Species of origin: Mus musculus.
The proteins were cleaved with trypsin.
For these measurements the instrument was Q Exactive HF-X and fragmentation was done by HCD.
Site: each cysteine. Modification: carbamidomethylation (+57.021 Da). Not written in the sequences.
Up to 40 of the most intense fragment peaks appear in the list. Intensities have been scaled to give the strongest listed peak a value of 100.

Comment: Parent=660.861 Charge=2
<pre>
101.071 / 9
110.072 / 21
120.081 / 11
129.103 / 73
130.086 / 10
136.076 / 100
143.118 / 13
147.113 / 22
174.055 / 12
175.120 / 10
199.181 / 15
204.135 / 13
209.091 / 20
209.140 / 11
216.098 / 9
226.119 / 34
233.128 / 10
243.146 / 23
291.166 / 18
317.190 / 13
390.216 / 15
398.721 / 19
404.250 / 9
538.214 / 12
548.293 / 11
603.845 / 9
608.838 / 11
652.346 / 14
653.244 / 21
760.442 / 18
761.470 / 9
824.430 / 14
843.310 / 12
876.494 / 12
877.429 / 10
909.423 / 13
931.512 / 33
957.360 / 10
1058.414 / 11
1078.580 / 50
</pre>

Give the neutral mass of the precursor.
1319.707 Da = 2 × (m/z − 1.00728).

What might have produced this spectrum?
NKFGEVLEISGK (confidence 99%)

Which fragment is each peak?
y1-H2O 129.103, y10 1078.580, b2-NH3 226.119, y9 931.512, b2 243.146, y1 147.113, y3 291.166, b3 390.216, precursor-NH3(2+) 652.346, y2 204.135, imm F 120.081, y1-NH3 130.086, y4 404.250, y11(2+) 603.845